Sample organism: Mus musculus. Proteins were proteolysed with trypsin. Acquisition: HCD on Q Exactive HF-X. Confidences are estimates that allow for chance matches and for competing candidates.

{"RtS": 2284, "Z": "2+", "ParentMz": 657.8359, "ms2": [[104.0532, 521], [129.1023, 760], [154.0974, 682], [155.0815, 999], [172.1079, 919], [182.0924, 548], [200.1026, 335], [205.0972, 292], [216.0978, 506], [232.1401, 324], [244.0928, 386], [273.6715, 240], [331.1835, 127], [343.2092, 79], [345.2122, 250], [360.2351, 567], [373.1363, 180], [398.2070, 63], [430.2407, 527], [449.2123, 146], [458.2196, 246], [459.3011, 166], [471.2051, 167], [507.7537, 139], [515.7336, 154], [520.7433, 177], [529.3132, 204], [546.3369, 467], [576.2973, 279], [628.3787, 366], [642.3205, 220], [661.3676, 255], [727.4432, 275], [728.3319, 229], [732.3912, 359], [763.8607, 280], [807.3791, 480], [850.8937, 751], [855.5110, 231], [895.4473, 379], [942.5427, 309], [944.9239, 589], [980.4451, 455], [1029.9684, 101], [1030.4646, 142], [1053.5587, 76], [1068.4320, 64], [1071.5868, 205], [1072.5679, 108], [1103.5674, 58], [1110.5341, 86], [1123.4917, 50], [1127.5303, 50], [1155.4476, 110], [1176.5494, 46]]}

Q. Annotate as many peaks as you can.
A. {"a2": 216.0978, "b2": 244.0928, "b3": 373.1363, "y4": 430.2407, "y5": 529.3132, "y6": 628.3787, "y7": 727.4432, "y9": 855.5110, "y10": 942.5427, "y11-H2O": 1053.5587, "y11": 1071.5868}

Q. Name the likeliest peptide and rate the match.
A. NEESGAVVVPGTR
P(correct): 0.99

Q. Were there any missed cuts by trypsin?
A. No, none.